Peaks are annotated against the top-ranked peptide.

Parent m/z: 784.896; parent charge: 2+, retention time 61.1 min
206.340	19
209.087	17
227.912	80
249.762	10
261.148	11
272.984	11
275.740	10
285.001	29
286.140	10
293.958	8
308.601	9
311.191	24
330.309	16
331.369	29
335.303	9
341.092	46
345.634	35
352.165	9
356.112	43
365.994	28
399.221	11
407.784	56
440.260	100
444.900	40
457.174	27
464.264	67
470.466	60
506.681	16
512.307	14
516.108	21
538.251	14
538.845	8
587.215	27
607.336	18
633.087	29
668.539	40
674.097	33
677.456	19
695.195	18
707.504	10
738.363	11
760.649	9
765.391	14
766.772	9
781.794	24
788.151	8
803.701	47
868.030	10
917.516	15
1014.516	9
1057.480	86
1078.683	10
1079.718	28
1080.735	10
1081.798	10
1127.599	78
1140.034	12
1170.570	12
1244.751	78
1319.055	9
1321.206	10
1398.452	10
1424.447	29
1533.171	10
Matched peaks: y(9) 1057.480; y(4) 538.251; b(5) 512.307; y(10) 1170.570; b(4) 399.221; y(6) 738.363; b(3) 286.140
Hits:
1) IGDLLGDFSLFEDK, probability 0.90
Modifications: none | Calculated mass: 1567.7770 Da | Cleavages seen: 5 of 13 | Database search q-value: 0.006 | Observed mass: 1567.777 Da | Order taken from the database: I1-D3, G6-F8, S9-L10, F11-K14

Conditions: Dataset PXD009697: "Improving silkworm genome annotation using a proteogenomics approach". Sample: Bombyx mori. Proteogenomic reannotation of the silkworm genome using about 9.8 million mass spectra pooled from earlier proteomics analyses of many silkworm tissues (silk glands, gonads, head, brain, endocrine glands, hemolymph, fat body, embryo) of domestic silkworm and posterior silk gland of wild silkworm. Spectra were searched to find new genes, splice variants and corrected gene models. Protease for the digest: trypsin. What were the spectra measured on? LTQ Orbitrap.